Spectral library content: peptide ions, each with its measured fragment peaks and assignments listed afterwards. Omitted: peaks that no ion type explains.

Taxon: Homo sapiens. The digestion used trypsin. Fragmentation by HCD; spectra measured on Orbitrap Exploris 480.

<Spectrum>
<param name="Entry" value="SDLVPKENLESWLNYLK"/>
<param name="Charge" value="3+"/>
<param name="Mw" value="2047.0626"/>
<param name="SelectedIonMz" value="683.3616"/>
<mz_array>129.1022 130.0859 136.0754 147.1127 159.0916 175.0713 203.0662 216.0978 226.1546 228.1338 244.0924 260.1966 316.1497 355.1974 391.1972 423.2599 537.3029 582.3206 650.3857 711.3660 808.9229 817.4324 836.4595 883.4532 923.4949 1052.5400 1408.7061</mz_array>
<intensity_array>37 13 15 15 23 16 28 10 25 16 100 11 65 8 9 15 20 18 21 18 8 36 12 9 33 16 15</intensity_array>
<ann>"y(1)-H2O" "y(1)-NH3" "immonium Y" "y(1)" "immonium W" "a(2)" "b(2)" "internal EN-CO" "internal PK" "internal NL" "internal EN" "y(2)" "b(3)" "internal PKE" "internal LNY" "y(3)" "y(4)" "internal PKENL" "y(5)" "internal PKENLE" "y(13)-NH3++" "y(13)++" "y(6)" "b(8)" "y(7)" "y(8)" "y(11)"</ann>
</Spectrum>
Estimated confidence: very high, 99%